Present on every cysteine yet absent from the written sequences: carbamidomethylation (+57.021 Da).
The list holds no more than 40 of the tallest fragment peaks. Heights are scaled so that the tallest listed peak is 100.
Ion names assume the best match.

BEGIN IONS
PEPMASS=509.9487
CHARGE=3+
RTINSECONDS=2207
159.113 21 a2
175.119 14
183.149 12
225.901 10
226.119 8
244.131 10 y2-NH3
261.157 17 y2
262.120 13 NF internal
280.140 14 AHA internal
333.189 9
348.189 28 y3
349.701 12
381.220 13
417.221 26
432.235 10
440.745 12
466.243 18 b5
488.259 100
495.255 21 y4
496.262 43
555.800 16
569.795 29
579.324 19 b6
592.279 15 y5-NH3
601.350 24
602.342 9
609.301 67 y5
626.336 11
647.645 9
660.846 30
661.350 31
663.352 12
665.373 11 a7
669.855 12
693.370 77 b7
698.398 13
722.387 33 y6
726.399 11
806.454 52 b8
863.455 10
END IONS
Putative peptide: SVAHALNILNFSNK
How sure: firm
PTMs: none
Elemental formula: C68H110N20O20
Calculated mass: 1526.8205 Da
Precursor mass error: +2.4 ppm
Matched intensity: 46%
Bond coverage: 8 of 13
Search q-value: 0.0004
Observed mass: 1526.824 Da
Residues whose order the peaks leave open: S1-A5, N13-K14

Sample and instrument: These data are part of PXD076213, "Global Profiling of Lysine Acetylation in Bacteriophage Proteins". Protease for the digest: trypsin. Instrument and fragmentation method: Q Exactive HF, HCD.